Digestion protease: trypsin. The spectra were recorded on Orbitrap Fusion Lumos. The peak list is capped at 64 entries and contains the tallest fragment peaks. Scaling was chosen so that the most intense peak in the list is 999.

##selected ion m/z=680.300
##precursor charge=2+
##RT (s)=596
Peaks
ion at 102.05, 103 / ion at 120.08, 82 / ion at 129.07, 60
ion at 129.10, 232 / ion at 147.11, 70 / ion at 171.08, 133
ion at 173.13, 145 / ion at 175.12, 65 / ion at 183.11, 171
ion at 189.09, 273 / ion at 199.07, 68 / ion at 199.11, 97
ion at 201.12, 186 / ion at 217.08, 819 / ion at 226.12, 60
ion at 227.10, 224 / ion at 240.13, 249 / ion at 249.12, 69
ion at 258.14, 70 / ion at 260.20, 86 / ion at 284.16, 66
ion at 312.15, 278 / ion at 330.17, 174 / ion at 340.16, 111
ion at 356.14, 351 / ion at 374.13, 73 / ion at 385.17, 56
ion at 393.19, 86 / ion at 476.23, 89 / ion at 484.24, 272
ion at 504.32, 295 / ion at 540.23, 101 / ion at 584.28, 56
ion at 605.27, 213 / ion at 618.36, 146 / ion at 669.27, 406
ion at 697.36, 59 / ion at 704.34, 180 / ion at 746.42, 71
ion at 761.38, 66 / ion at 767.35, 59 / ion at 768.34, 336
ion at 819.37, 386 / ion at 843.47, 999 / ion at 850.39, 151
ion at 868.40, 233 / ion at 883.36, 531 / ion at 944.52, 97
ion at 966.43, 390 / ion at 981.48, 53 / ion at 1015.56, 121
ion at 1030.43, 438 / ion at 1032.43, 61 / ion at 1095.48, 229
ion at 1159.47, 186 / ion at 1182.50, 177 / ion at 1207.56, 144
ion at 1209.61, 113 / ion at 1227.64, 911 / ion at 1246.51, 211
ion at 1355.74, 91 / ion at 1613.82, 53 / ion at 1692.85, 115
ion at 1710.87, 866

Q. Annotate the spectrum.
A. imm(E) (102.05); imm(F) (120.08); a(2) (173.13); y(1) (175.12); b(2)-H2O (183.11); b(2) (201.12); b(3)-H2O (312.15); b(3) (330.17); y(3) (393.19); y(4)-CH4SO (476.23); y(4) (540.23); y(5)-CH4SO (605.27); y(5) (669.27); y(6)-CH4SO (704.34); y(6) (768.34); y(7)-CH4SO (819.37); y(7) (883.36); y(8)-CH4SO (966.43); y(8) (1030.43); y(9)-CH4SO (1095.48); y(9) (1159.47); y(10)-CH4SO (1182.50); y(10) (1246.51)

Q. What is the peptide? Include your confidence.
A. LSEFDVEM(ox)SMR
Confidence: 90%
Competing matches: LSEFDVEMSM(ox)R - 10%
These differ only in where the modification sits.

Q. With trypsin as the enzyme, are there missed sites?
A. No, none.

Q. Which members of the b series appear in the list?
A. b2 and b3.